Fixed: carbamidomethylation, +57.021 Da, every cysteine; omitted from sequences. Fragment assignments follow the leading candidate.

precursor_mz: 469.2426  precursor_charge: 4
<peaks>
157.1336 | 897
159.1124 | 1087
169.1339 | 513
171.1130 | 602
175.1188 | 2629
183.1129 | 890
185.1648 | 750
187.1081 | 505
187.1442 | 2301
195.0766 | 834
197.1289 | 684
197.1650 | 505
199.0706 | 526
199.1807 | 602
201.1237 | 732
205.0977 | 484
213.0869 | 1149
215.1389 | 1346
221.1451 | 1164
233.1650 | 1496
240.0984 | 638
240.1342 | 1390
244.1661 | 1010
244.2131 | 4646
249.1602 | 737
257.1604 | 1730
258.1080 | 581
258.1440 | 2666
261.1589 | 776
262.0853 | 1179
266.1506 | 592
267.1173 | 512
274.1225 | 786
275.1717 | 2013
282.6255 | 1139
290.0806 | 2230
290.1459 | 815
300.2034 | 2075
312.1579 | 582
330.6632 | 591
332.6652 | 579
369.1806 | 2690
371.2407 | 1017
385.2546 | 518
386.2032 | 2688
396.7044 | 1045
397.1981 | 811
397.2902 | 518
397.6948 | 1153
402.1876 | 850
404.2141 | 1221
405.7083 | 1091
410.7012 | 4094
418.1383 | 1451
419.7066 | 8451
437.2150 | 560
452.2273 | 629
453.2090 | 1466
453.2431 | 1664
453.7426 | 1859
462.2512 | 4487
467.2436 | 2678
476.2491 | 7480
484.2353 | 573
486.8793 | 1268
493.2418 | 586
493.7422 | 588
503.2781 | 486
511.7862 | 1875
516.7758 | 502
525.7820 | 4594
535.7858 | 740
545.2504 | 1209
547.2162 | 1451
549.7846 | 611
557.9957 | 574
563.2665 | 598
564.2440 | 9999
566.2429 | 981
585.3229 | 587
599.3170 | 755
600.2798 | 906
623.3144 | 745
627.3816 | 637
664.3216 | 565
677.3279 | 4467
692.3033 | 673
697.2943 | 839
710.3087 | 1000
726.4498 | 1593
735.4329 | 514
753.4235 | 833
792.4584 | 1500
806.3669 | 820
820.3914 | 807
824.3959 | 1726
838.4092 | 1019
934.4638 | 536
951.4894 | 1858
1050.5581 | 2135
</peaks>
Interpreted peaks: 187.14: int TL-CO; 197.13: int TL-H2O; 215.14: int TL; 233.17: int FL-CO; 240.10: int EQ-H2O; 257.16: y2-H2O; 258.11: int EQ; 258.14: y2-NH3; 261.16: int FL; 262.09: int CE-CO; 274.12: int LC; 275.17: y2; 282.63: y4 2+; 290.08: int CE; 312.16: b5 2+; 369.18: b6 2+; 386.20: y3-H2O; 404.21: y3; 410.70: b7-H2O 2+; 418.14: int CEQ; 419.71: b7 2+; 437.22: y14 4+; 467.24: b8-H2O 2+; 476.25: b8 2+; 516.78: b9-H2O 2+; 525.78: b9 2+; 547.22: y4-NH3; 564.24: y4; 599.32: b10 2+; 623.31: b5; 677.33: y5; 820.39: b7-H2O; 824.40: y6; 838.41: b7; 934.46: b8-NH3; 951.49: b8; 1050.56: b9
Match: KIEDHNTLVFLCEQK (firm, 99%)
Modifications: only the fixed ones; Formula: C82H132N22O26S; Calculated monoisotopic mass: 1872.9404 Da; Observed mass: 1872.941 Da

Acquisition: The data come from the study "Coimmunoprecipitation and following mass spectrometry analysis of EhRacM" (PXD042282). The origin of the sample is Entamoeba histolytica HM-1:IMSS. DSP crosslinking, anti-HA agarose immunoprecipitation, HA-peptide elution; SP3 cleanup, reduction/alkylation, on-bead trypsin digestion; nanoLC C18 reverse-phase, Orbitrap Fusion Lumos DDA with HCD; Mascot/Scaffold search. Recorded for this sample: strain: HM-1:IMSS; material: trophozoites; genotype: HA-EhRacM overexpression; treatment: DSP crosslinking; medium: BIS medium; extract: anti-HA co-immunoprecipitation eluate. The proteins underwent trypsin digestion. The peptides were measured on Orbitrap Fusion Lumos.